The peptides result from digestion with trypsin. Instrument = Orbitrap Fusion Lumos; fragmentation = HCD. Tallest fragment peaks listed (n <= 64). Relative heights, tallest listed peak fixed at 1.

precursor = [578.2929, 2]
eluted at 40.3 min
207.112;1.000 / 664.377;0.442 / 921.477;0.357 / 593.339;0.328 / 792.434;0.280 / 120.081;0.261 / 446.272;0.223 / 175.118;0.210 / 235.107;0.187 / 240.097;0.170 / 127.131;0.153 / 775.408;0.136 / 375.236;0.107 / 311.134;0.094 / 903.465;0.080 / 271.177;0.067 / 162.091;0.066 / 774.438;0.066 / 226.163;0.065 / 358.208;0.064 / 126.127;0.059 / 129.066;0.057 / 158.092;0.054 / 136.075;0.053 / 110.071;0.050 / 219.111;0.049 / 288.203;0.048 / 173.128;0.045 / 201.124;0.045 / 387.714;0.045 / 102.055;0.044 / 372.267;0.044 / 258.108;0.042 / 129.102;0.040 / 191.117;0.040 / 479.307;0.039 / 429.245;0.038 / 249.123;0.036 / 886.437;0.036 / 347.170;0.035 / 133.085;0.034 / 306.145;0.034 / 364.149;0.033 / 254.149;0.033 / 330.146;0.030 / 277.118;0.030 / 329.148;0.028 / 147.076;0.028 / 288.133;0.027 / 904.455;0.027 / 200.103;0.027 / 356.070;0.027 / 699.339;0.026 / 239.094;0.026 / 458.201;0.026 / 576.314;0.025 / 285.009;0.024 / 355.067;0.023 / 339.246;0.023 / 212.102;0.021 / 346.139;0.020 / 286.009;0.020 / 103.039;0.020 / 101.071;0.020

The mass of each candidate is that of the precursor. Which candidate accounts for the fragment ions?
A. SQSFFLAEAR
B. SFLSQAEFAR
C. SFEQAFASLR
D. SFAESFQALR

Answer C: SFEQAFASLR. Matched b and y ion counts: 1 for A, 3 for B, 10 for C and 5 for D.

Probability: 0.99
What each peak is: 101.071 immonium Q, 102.055 immonium E, 120.081 immonium F, 158.092 y1-17, 173.128 int(SL-28), 175.118 y1, 191.117 int(AF-28), 200.103 int(QA), 201.124 int(SL), 207.112 a2, 219.111 int(AF), 235.107 b2, 240.097 int(EQ-18), 249.123 int(FE-28), 258.108 int(EQ), 271.177 y2-17, 277.118 int(FE), 288.133 int(FAS-18), 288.203 y2, 306.145 int(FAS), 311.134 int(EQA-18), 329.148 int(EQA), 346.139 b3-18, 347.170 int(QAF), 358.208 y3-17, 364.149 b3, 375.236 y3, 387.714 y7-18(2+), 429.245 y4-17, 446.272 y4, 576.314 y5-17, 593.339 y5, 664.377 y6, 775.408 y7-17, 792.434 y7, 903.465 y8-18, 904.455 y8-17, 921.477 y8